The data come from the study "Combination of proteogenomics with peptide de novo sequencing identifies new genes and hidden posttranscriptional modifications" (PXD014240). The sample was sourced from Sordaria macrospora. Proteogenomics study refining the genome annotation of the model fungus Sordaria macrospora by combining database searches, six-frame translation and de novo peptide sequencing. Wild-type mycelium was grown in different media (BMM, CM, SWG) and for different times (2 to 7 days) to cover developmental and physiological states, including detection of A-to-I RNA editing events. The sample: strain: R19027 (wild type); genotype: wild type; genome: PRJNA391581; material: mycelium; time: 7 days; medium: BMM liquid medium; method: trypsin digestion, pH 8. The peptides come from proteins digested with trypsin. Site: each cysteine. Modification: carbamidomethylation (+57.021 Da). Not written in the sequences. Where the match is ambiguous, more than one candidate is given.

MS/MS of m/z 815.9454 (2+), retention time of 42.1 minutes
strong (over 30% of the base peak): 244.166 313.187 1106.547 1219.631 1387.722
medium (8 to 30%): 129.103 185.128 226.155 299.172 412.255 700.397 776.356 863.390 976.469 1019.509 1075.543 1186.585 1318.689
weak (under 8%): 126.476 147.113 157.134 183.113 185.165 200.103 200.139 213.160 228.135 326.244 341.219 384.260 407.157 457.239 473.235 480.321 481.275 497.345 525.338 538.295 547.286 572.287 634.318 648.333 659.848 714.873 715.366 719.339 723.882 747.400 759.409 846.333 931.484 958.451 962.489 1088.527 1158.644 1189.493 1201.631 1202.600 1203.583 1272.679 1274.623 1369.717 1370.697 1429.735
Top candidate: IAQVLSGFDKVNDPK
Est. probability: 0.99
PTMs: none
Chemical formula: C73H119N19O23
Backbone bonds with an ion: 12 of 14
Species: Sordaria macrospora
Peak assignments:
  147.113 y1
  244.166 y2
  473.235 y4
  700.397 y6
  962.489 y8
  1019.509 y9
  1106.547 y10
  1219.631 y11
  1318.689 y12
  659.848 y12++
  723.882 y13++
  759.409 y14++
  185.128 b2
  313.187 b3
  412.255 b4
  525.338 b5
  931.484 b9
  1158.644 b11
  1272.679 b12
  1387.722 b13
  129.103 y1-H2O
  226.155 y2-H2O
  1088.527 y10-H2O
  1201.631 y11-H2O
  1202.600 y11-NH3
  1429.735 y13-NH3
  714.873 y13-H2O++
  715.366 y13-NH3++
  1369.717 b13-H2O
  1370.697 b13-NH3
  157.134 a2
  384.260 a4
  497.345 a5
  185.165 internal-VL-CO
  200.103 internal-AQ
  200.139 internal-QV-CO
  213.160 internal-VL
  228.135 internal-QV
  299.172 internal-AQV
  341.219 internal-QVL
  407.157 internal-SGFD
  457.239 internal-DKVN